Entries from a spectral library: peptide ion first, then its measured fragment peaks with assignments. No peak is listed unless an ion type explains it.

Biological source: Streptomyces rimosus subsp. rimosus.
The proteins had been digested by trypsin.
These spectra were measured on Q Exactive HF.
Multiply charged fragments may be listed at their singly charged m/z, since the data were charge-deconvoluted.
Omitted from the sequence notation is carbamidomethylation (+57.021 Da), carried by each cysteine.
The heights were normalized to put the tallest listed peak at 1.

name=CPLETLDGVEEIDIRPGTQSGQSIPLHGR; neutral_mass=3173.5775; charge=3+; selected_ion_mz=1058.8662
# m/z (Th)	Intensity	annotation
230.096	0.03	a2
232.141	0.01	y2
243.134	0.02	LE internal
258.091	0.05	b2
286.141	0.01	LDG internal
340.187	0.06	PLE internal
353.170	0.02	b3-H2O
371.174	0.33	b3
401.167	0.11	DGVE internal
441.233	0.01	PLET internal
472.225	0.04	a4
482.208	0.01	b4-H2O
500.219	0.17	b4
579.339	0.05	y5
583.251	0.06	b5-H2O
601.265	0.06	b5
696.348	0.02	b6-H2O
714.358	0.02	b6
811.372	0.01	b7-H2O
829.375	0.05	b7
843.958	0.02	y16-NH3^2
886.410	0.01	b8
909.980	0.05	y17^2
985.468	0.02	b9
1287.681	0.10	y24^2
1434.750	0.08	y14
1590.850	0.07	y15
1703.933	1.00	y16
1932.052	0.09	y18
2061.093	0.12	y19
2172.105	0.04	y20-H2O
2190.131	0.32	y20
2289.198	0.09	y21
2329.202	0.03	y22-NH3
2346.221	0.72	y22
2443.250	0.03	y23-H2O
2444.214	0.04	y23-NH3
2461.250	0.52	y23
2574.331	0.22	y24
2657.378	0.06	y25-H2O
2675.374	0.67	y25
2786.412	0.13	y26-H2O
2804.418	0.36	y26
2917.510	0.20	y27
3014.555	0.04	y28
3174.588	0.35	parent
Assignment confidence: 0.99

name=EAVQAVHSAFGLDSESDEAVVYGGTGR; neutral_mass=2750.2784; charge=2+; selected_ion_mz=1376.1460
# m/z (Th)	Intensity	annotation
201.088	0.02	b2
225.099	0.01	HS internal
228.135	0.01	VQ internal
282.145	0.01	b3-H2O
299.172	0.03	AVQ internal
300.154	0.02	b3
390.211	0.02	y4
410.204	0.03	b4-H2O
428.216	0.02	b4
447.232	0.09	y5
471.259	0.02	a5
481.242	0.03	b5-H2O
482.230	0.02	b5-NH3
499.253	0.11	b5
570.326	0.01	a6
598.320	0.06	b6
610.296	0.12	y6
707.386	0.03	a7
709.365	0.10	y7
717.369	0.03	b7-H2O
735.380	0.11	b7
804.403	0.03	b8-H2O
808.437	0.03	y8
822.413	0.08	b8
865.457	0.03	a9
875.440	0.05	b9-H2O
879.471	0.05	y9
893.451	0.06	b9
1008.512	0.14	y10
1012.518	0.01	a10
1040.520	0.07	b10
1097.541	0.02	b11
1307.652	0.02	b13-H2O
1325.655	0.07	b13
1339.621	0.02	y13
1426.648	0.22	y14
1541.682	0.11	y15
1654.767	0.03	y16
1711.780	0.20	y17
1726.774	0.01	b17-NH3
1858.850	0.19	y18
1872.843	0.02	b18
2042.929	0.04	b20
2135.968	0.04	y21-H2O
2142.008	0.03	b21
2153.978	0.18	y21
2253.044	0.06	y22
2306.078	0.03	y23-H2O
2324.084	0.03	y23
2435.121	0.03	y24-NH3
2452.148	0.02	y24
2751.301	1.00	parent
Assignment confidence: 0.99